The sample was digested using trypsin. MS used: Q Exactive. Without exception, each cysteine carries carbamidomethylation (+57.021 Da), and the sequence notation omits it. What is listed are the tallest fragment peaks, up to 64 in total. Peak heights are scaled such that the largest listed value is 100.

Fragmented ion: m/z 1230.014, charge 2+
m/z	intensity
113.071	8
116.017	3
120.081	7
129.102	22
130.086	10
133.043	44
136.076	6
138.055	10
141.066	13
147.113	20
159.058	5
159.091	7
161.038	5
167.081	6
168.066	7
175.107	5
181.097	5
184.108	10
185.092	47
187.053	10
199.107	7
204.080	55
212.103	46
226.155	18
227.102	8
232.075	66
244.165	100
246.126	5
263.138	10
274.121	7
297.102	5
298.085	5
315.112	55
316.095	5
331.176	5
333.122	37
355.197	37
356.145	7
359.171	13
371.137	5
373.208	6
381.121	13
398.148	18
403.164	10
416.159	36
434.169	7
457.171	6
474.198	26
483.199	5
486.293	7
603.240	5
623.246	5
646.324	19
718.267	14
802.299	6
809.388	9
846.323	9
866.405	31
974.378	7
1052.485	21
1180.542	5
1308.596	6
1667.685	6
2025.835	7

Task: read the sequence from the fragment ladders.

With a charge of 2+, the precursor at m/z 1230.014 amounts to 2458.013 Da as a neutral molecule.

y series, read from the C-terminus, beginning at water plus a proton (19.018):
y1 147.113: +128.095 = K
y2 244.165: +97.052 = P
y3 373.208: +129.043 = E
y4 486.293: +113.085 = L/I
y5 646.324: +160.031 = C(+57.02)
y6 809.388: +163.064 = Y
y7 866.405: +57.017 = G
y8 1052.485: +186.080 = W
y9 1180.542: +128.057 = Q
y10 1308.596: +128.054 = Q
y ion 1667.685: +359.089 = an unassigned stretch
Gap between the last y ion and the whole peptide (MH+): 791.34 = an unassigned stretch

b series, read from the N-terminus, starting from a proton (1.007):
b2 232.075: +231.068 = a gap consistent with A + C(+57.02)
b3 333.122: +101.047 = T
b4 434.169: +101.047 = T

Between the cleavages of b 434.169 and y 1667.685, by the precursor mass: 358.17 = an unassigned stretch

These singly charged ions give only part of the sequence: <231.068>TT<358.17><359.089>QQWGYCLEPK. L = Leu or Ile.

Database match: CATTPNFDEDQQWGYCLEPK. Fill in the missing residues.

231.068 = C(+57.02)A (calculated 231.068)
358.17 = PNF (calculated 358.164)
359.089 = DED (calculated 359.096)
The peptide's calculated mass is 2458.021 Da.

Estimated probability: 0.99
Identified fragments: y2+ 244.17, b2+ 232.08, b3-H2O+ 315.11, a2+ 204.08, int. PN 212.10, a1+ 133.04, b3+ 333.12, y3-H2O+ 355.20, b4-H2O+ 416.16, y7+ 866.41, int. PNFD 474.20, y1-H2O+ 129.10, y8+ 1052.49, y1+ 147.11, y5+ 646.32, y2-H2O+ 226.16, int. PNFDED 718.27, int. GYC 381.12, int. PNF 359.17, int. CLE 403.16, y1-NH3+ 130.09, int. PN-CO 184.11, y6+ 809.39, int. EP 227.10, b4+ 434.17, immonium W 159.09, int. CL 274.12, y4+ 486.29, immonium F 120.08, int. TP 199.11, immonium Y 136.08, y13+ 1667.69, y3+ 373.21, y10+ 1308.60, y9+ 1180.54, int. PNFDE 603.24, int. CL-CO 246.13, int. TP-H2O 181.10